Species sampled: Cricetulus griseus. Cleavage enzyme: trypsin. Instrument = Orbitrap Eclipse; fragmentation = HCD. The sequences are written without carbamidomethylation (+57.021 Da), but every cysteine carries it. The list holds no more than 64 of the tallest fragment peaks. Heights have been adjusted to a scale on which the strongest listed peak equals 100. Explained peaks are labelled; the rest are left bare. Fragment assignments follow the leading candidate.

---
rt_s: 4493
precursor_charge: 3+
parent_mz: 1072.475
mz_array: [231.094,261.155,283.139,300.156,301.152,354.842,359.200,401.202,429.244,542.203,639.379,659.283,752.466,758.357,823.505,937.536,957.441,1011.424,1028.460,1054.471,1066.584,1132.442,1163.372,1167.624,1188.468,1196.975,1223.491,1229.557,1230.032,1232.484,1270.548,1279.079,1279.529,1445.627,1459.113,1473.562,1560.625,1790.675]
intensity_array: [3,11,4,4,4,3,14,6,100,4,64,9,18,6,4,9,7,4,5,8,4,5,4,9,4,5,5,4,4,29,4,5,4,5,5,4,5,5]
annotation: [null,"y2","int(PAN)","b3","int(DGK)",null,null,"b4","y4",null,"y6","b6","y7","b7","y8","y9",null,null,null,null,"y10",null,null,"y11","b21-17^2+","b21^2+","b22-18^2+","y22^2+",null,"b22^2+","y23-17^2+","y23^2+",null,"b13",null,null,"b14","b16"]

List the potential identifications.
* AEVTEEVEDGKEEDDDEETENALPIPANK - 99%

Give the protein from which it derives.
non-specific serine/threonine protein kinase (Slk, A0A8C2M6Q7), residues 309 to 337 (not unique: other genes encoding it, 1).